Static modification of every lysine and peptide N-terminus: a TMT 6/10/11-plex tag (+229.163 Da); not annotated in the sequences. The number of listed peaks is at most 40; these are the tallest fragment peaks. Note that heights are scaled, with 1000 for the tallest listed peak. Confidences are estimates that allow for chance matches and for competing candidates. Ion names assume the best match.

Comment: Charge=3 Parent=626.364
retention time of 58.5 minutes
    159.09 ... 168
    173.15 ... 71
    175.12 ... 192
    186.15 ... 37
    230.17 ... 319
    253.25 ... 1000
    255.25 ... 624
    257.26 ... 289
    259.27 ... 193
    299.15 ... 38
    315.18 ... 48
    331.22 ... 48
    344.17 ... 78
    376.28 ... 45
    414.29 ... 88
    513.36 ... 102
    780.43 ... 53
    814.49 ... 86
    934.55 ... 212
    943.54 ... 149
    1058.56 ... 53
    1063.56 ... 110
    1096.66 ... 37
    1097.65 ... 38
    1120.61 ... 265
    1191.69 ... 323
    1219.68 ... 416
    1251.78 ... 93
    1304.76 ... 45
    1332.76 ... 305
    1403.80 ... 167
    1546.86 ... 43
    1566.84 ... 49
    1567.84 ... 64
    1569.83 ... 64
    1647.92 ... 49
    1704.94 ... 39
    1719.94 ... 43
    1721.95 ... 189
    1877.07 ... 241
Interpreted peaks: 1219.68 (b7), 1191.69 (a7), 230.17 (cleaved tag), 1332.76 (b8), 1120.61 (b6), 1877.07 (prec), 934.55 (b4), 175.12 (y1), 159.09 (immonium W), 1403.80 (b9), 943.54 (y8), 814.49 (y7), 344.17 (y2-NH3), 1058.56 (y9), 331.22 (b1), 1304.76 (a8), 1546.86 (y11)
Candidate: TMKDEGVIALWR
How sure: high, 99%
Modified residues: only the fixed ones | Calculated monoisotopic mass: 1876.0646 Da | Matched intensity: 48% | Protein match: ADP/ATP translocase (KIW84_073782, A0A9D4ZZ34) | Residues: 125-136

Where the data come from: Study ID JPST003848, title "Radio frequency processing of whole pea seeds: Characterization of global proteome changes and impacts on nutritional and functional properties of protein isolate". Taxonomy: Lathyrus oleraceus subsp. oleraceus. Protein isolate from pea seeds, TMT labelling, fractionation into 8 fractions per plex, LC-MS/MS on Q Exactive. Experimental condition: material: seed protein isolate. The proteins had been digested by trypsin. The spectra were recorded on Q Exactive.